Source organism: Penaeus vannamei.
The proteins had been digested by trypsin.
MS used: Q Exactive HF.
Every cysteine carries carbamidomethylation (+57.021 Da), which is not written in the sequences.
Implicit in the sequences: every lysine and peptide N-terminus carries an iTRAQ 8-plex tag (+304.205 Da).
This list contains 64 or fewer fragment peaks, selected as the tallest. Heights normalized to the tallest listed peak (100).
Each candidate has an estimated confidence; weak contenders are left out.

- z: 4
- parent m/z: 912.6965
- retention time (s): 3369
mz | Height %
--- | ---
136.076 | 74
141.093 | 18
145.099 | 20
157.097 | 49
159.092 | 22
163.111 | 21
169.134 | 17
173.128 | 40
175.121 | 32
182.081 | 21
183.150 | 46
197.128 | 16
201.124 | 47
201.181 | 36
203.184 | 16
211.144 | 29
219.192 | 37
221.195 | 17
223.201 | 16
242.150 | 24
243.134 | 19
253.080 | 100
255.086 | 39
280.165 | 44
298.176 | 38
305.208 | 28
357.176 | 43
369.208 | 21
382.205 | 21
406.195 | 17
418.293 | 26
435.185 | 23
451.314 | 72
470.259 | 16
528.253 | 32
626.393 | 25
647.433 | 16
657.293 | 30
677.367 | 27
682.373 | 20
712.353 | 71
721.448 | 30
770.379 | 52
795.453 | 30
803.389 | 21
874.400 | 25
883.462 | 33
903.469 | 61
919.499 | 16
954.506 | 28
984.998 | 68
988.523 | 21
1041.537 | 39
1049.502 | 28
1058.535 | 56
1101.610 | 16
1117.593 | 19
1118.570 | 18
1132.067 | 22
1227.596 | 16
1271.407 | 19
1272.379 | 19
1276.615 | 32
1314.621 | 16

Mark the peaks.
136.08 imm. Y | 175.12 y1 | 528.25 y4 | 657.29 y5 | 682.37 b3 | 770.38 y6 | 795.45 b4 | 883.46 y7 | 903.47 b13^2 | 954.51 y8 | 985.00 b14^2 | 1041.54 y9 | 1058.54 b15^2 | 1132.07 b16^2 | 1227.60 y11 | 1314.62 y12

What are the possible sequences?
TEFLPLGDDREVEYFFASDASAIIEHTDR
Certainty: 0.99
Competing matches: none close